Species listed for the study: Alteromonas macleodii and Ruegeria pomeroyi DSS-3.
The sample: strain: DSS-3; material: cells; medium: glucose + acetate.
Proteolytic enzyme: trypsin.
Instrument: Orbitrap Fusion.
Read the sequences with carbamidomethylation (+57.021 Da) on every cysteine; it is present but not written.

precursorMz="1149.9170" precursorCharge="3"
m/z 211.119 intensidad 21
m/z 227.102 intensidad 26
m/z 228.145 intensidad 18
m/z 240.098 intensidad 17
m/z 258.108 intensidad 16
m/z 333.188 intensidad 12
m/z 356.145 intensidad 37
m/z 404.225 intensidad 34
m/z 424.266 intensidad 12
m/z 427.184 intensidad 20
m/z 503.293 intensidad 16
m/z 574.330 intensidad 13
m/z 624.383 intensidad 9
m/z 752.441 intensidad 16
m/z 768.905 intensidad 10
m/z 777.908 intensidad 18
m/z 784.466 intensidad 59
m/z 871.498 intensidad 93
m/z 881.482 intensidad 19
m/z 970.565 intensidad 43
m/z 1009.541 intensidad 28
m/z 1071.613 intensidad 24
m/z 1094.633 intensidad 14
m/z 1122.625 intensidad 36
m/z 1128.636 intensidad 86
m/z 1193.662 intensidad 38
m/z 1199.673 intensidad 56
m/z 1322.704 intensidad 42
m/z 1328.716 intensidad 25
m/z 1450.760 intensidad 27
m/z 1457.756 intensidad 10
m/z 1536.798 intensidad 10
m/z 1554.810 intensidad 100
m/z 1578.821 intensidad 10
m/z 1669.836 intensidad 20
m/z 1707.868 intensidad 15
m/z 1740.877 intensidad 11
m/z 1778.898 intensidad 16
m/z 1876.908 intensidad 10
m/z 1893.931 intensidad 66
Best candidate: ARPVSLQEQLAEQQEADPEEAGTVSPLAVASAR
Probability: 0.99
Other candidates: none found
Formula: C145H239N43O54; Mass error: +0.4 ppm; Matched intensity: 100%; Bonds covered: 26 of 32; Organism: Ruegeria pomeroyi
Labelled peaks:
333.188 y3
404.225 y4
503.293 y5
574.330 y6
784.466 y8
871.498 y9
970.565 y10
1071.613 y11
1128.636 y12
1199.673 y13
1328.716 y14
1457.756 y15
1554.810 y16
777.908 y16²⁺
1669.836 y17
1740.877 y18
228.145 b2
424.266 b4
624.383 b6
752.441 b7
881.482 b8
1009.541 b9
1122.625 b10
1193.662 b11
1322.704 b12
1450.760 b13
1578.821 b14
1707.868 b15
1778.898 b16
1893.931 b17
1536.798 y16-H2O
768.905 y16-H2O²⁺
211.119 b2-NH3
1876.908 b17-NH3
1094.633 a10
227.102 internal PE
240.098 internal QE-H2O
258.108 internal QE
356.145 internal PEE
427.184 internal PEEA